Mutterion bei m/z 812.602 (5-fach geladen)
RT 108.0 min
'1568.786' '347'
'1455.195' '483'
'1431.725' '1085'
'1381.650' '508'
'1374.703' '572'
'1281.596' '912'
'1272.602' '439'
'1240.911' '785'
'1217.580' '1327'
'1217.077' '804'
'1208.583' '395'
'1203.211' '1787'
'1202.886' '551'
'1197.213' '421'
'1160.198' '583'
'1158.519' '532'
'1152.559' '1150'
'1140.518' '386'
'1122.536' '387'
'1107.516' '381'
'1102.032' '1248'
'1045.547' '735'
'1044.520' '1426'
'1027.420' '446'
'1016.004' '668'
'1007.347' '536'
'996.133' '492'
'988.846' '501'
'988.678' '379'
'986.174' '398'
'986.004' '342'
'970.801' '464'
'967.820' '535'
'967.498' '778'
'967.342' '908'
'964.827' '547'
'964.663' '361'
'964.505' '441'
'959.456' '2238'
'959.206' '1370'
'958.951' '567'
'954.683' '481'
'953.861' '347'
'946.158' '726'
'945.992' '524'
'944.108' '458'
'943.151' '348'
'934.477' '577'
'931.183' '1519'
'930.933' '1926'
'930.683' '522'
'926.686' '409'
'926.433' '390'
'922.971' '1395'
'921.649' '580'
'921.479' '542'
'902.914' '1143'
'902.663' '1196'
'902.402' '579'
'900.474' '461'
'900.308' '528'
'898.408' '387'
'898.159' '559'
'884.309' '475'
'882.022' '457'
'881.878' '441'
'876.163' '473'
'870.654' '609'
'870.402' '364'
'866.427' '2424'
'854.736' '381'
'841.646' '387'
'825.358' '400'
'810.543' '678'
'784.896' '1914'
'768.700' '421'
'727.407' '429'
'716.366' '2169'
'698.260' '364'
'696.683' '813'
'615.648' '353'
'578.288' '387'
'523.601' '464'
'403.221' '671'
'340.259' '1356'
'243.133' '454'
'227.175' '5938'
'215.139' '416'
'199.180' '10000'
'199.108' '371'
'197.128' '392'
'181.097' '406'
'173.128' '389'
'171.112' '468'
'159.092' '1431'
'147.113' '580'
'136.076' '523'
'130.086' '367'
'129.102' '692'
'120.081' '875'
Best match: LILLEDC(+57.02)GHVFSIEETDGWIYHGPETLEIRTC(+57.02)QK (0.99)
Chemical formula: C180H276N46O57S2 | Calculated monoisotopic mass: 4057.9554 Da | Share of listed intensity explained: 57% | Backbone bonds with an ion: 19 of 33 | Species: Trichoplusia ni | Precursor neutral mass: 4057.974 Da | Stretches of unproven order: E5-V10, S12-I13, P24-L27, I29-Q33
Peak assignments:
y1 147.11
y6^2 403.22
y7 934.48
y11 1374.70
y12 1431.73
y12^2 716.37
y13 1568.79
y13^2 784.90
y13^3 523.60
y14^2 866.43
y15^2 922.97
y15^3 615.65
y16^2 1016.00
y17^2 1044.52
y17^3 696.68
y18^2 1102.03
y19^2 1152.56
y19^3 768.70
y20^2 1217.08
y21^2 1281.60
y21^3 854.74
y23^2 1381.65
y24^2 1455.20
y30^3 1202.89
b2 227.18
b3 340.26
y1-H2O 129.10
y1-NH3 130.09
y21-H2O^2 1272.60
a2 199.18
TL-H2O internal 197.13
TL internal 215.14
LE internal 243.13
imm. F 120.08
imm. Y 136.08
imm. W 159.09
y30^3+i 1203.21
y20^2+i 1217.58

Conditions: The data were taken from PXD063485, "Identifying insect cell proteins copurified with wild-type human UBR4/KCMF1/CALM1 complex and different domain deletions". Origin (species): Trichoplusia ni. Experimental condition: strain: High Five cells; material: purified recombinant human UBR4/KCMF1/CALM1 complex with copurified insect proteins; extract: HisTrap affinity and size-exclusion purification. Digestion protease: trypsin. Instrument used: Orbitrap Exploris 480. Fragmentation used: HCD.